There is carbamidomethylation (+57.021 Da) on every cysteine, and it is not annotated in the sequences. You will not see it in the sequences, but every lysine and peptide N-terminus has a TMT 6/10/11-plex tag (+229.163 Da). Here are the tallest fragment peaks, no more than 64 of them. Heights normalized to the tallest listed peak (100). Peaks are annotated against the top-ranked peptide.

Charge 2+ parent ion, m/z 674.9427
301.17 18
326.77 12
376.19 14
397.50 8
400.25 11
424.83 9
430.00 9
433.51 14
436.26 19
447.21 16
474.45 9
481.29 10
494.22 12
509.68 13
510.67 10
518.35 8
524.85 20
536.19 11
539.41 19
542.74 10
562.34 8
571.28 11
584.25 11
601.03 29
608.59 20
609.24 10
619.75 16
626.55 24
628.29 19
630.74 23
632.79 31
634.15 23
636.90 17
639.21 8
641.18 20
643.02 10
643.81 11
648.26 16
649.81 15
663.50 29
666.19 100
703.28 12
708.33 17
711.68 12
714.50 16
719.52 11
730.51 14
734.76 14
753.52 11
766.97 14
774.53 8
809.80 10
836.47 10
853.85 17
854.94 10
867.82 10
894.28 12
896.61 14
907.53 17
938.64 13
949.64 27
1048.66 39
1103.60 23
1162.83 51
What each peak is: y3+ +NPA at 301.17; b8+ at 1048.66; b9+ +N at 1162.83; b4-H2O+ at 608.59; y4+ or b2+ at 400.25; b4+ or y6+ at 626.55; y8+ or b6+ at 836.47; y9+ or b7+ at 949.64; precursor-H2O++ at 666.19
Interpretation: LGLIPILVNPA
Chance of being right: 95%
Also possible: n/a
Mods: only the fixed ones
Intensity explained: 28%
Bonds covered: 2 of 10
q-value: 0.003
From protein: DNA-directed RNA polymerases I and III subunit RPAC1 (PAPYR_4274, A0ABQ8UMP2)
Residues: 114-124
Observed mass: 1347.871 Da
Residues whose order the peaks leave open: L1-V8, P10-A11

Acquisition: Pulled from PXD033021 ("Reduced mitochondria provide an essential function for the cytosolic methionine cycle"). Origin (species): Paratrimastix pyriformis. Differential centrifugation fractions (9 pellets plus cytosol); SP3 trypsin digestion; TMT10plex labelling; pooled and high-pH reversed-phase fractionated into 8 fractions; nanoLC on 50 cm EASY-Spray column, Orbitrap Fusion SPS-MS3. The sample: material: cells; tmt channels: differential centrifugation subcellular fractions (LOPIT). Cleaved with trypsin. The fragmentation method was CID, and the measurements were made on Orbitrap Fusion. Fragment tolerance: 0.5 m/z.